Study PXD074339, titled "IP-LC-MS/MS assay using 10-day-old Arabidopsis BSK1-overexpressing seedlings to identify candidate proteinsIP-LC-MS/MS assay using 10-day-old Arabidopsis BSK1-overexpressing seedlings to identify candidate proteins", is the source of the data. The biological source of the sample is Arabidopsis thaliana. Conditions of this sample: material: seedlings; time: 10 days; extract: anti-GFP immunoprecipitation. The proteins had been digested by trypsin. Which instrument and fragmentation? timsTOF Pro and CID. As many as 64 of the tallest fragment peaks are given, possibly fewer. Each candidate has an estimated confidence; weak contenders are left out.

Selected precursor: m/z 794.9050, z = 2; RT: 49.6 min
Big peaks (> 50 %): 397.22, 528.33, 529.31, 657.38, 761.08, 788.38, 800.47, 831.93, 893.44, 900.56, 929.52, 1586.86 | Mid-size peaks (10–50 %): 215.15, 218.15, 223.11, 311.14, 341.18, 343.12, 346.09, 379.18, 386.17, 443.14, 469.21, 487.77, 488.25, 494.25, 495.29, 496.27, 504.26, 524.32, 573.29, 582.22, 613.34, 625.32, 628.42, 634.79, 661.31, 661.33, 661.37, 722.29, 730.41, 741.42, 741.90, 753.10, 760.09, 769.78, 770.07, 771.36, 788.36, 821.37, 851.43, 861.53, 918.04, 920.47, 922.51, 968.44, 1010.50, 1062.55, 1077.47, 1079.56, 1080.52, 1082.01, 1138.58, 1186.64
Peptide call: SDLSAWESQSLLPR - tentative
Measured neutral mass: 1587.795 Da
Peak assignments:
ion	m/z
y7	800.47
y8	929.52
y10	1186.64